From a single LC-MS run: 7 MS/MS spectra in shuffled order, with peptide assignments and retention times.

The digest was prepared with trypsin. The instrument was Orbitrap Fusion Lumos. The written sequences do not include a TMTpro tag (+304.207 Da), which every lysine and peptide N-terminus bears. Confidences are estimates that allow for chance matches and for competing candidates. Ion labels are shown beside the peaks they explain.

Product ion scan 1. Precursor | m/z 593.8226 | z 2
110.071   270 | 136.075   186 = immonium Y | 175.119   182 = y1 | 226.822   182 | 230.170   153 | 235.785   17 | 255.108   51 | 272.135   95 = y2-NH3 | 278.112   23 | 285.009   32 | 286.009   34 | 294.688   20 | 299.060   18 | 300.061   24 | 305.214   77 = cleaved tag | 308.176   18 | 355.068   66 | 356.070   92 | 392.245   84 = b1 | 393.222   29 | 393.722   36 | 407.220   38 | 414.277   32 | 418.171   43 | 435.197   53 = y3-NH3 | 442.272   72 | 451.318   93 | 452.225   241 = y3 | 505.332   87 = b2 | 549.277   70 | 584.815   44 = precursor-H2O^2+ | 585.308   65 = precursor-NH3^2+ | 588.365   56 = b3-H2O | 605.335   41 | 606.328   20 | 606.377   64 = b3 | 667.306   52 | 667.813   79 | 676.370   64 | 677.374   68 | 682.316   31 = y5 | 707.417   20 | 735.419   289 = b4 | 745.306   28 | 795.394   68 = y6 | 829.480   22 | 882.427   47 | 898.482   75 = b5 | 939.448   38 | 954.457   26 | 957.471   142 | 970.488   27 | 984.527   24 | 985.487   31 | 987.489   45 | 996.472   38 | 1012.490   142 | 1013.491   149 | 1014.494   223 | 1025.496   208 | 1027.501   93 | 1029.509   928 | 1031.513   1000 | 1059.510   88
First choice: SLTEYNR
Estimated confidence: high
Next best: none
Retention time: 41.0 min

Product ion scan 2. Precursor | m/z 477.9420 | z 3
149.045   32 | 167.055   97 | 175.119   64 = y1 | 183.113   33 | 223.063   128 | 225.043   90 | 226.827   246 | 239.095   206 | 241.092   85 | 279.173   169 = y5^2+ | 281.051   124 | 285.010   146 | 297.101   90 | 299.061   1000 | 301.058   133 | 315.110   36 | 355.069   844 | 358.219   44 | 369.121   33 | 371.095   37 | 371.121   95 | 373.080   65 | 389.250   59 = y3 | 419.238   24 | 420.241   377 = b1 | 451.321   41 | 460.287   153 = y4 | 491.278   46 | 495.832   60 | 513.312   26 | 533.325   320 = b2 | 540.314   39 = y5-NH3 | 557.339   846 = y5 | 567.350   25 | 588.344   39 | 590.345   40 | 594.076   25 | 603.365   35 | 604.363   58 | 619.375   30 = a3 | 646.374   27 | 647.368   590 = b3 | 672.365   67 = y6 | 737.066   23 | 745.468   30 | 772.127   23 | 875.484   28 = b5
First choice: DLNIDPATLR
Estimated confidence: high
Next best: none
Retention time: 66.9 min

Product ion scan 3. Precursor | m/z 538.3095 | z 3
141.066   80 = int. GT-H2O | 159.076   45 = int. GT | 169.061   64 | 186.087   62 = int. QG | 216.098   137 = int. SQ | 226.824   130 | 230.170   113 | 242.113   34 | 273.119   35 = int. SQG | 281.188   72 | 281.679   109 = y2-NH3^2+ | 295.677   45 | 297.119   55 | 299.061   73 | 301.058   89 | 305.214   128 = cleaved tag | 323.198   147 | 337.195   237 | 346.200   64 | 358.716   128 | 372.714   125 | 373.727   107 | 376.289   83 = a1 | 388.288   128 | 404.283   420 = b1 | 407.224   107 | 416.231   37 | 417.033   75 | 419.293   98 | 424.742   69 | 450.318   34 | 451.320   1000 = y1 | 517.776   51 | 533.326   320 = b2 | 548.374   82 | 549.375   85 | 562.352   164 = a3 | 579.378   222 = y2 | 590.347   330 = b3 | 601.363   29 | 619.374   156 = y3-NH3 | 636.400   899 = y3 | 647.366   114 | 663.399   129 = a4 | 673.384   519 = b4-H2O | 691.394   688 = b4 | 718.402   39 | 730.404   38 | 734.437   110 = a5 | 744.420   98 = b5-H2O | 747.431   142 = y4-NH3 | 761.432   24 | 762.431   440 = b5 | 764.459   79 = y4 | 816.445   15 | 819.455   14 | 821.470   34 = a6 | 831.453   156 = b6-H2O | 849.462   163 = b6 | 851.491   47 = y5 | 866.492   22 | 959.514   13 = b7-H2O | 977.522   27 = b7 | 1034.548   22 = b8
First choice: VEGTASQGQK
Estimated confidence: high
Next best: none
Retention time: 37.3 min

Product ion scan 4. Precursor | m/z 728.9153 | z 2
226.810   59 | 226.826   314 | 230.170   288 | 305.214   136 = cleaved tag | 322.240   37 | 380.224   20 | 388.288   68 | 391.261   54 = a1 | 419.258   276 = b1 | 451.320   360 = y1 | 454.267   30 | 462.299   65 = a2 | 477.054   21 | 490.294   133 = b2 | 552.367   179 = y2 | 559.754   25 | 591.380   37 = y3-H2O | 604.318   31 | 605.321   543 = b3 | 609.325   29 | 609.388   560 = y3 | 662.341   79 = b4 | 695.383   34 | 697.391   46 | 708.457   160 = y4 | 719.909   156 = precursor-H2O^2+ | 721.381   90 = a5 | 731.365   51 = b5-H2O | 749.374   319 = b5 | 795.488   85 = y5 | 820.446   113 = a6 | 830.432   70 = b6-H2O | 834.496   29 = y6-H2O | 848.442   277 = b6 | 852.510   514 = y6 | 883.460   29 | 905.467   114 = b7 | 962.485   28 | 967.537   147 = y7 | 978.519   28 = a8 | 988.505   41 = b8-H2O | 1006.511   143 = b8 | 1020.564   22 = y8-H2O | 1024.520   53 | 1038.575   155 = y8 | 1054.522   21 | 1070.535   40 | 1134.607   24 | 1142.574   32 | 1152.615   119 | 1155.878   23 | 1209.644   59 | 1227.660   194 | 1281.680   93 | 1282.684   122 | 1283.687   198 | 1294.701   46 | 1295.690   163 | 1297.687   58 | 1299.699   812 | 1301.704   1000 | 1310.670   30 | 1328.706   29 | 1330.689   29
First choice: NADGSVGTK
Estimated confidence: high
Next best: none
Retention time: 36.5 min

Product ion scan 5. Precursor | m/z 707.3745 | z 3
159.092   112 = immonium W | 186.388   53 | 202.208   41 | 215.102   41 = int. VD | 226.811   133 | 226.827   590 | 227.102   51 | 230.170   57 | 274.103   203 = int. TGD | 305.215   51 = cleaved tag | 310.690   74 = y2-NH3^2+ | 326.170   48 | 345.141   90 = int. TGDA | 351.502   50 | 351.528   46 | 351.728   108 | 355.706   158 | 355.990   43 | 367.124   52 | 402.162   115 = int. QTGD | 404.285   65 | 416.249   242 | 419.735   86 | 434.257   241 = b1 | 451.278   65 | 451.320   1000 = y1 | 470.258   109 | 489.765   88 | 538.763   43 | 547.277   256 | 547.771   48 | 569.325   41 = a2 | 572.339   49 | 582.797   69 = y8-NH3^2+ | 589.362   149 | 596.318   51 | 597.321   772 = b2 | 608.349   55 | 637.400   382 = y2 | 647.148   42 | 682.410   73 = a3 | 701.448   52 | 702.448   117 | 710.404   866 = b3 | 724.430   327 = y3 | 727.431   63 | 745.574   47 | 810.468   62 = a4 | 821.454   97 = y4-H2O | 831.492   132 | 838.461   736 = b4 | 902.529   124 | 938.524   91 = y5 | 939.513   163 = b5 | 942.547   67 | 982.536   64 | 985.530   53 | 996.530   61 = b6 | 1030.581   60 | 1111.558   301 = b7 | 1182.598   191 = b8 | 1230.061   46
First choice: EYLQTGDAVDSWK
Estimated confidence: high
Next best: none
Retention time: 70.7 min

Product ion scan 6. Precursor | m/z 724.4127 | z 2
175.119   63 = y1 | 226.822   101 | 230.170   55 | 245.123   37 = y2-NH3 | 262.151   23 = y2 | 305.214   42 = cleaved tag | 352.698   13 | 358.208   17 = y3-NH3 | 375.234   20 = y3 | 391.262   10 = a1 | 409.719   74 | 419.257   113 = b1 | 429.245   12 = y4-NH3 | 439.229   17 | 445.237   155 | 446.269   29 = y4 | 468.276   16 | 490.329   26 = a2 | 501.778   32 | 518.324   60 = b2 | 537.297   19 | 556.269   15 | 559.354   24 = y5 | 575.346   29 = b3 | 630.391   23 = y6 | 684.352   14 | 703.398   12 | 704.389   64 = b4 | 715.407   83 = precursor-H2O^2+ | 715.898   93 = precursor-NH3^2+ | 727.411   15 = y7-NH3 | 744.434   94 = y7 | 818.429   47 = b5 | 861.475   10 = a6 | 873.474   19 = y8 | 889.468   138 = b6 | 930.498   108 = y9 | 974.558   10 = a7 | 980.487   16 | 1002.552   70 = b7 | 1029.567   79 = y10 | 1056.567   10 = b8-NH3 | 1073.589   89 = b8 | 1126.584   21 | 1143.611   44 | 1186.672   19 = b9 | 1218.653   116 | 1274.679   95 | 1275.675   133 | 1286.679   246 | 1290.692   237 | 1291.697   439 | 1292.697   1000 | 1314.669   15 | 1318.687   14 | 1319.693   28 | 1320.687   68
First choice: NVGENALAISR
Estimated confidence: high
Next best: none
Retention time: 53.1 min

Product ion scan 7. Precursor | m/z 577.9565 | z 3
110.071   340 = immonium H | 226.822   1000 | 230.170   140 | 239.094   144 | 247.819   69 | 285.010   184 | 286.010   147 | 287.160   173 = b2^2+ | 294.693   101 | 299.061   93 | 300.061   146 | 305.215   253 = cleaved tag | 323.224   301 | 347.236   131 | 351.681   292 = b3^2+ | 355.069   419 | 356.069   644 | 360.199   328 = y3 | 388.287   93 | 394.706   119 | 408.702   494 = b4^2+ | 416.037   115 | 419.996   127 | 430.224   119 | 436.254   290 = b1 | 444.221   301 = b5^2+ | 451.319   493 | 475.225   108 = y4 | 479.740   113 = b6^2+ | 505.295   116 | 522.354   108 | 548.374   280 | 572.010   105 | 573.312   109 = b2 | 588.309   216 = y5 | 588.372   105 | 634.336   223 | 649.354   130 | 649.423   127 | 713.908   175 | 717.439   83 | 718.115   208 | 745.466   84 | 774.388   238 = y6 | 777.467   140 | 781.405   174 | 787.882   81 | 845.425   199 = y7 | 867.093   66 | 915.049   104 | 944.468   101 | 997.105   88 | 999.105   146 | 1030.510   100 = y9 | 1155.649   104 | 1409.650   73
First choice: MHENAAWLDGQR
Estimated confidence: high
Next best: none
Retention time: 51.6 min